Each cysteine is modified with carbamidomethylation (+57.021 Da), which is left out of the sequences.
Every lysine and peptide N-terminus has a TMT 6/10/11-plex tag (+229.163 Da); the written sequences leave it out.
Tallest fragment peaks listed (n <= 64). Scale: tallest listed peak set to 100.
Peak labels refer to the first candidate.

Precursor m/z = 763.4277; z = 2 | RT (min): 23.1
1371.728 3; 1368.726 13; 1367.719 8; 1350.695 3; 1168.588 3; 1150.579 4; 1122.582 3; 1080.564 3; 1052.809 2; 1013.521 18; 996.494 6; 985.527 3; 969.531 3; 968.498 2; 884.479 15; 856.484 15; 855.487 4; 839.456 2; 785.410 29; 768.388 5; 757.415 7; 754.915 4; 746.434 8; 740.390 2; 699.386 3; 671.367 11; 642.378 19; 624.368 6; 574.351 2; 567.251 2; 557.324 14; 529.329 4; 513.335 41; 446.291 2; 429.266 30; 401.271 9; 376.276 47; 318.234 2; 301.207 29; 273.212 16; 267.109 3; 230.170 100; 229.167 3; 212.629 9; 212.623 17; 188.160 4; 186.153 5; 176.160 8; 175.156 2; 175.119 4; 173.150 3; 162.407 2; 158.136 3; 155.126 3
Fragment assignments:
376.28	y1
513.34	y2
642.38	y3
855.49	y5
969.53	y6
301.21	b1
429.27	b2
557.32	b3
671.37	b4
785.41	b5
884.48	b6
1013.52	b7
1150.58	b8
624.37	y3-H2O
1080.56	y7-NH3
768.39	b5-NH3
996.49	b7-NH3
273.21	a1
401.27	a2
529.33	a3
757.42	a5
856.48	a6
985.53	a7
1122.58	a8
754.92	precursor-NH3²⁺
267.11	internal EH
230.17	cleaved tag
Best match: AQQNNVEHK
Chance of being right: 99%
Share of listed intensity explained: 79% | Bond coverage: 8 of 8 | Taxon: Mus musculus | Precursor neutral mass: 1524.841 Da | Order not fixed by the main ion series: none

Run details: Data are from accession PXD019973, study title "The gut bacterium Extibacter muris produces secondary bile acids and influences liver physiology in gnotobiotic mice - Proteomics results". Source organism: Mus musculus. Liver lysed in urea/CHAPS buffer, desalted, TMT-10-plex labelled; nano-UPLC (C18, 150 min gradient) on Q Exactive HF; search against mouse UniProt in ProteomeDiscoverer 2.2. Peptides were generated by digestion with trypsin. Measured on Q Exactive HF.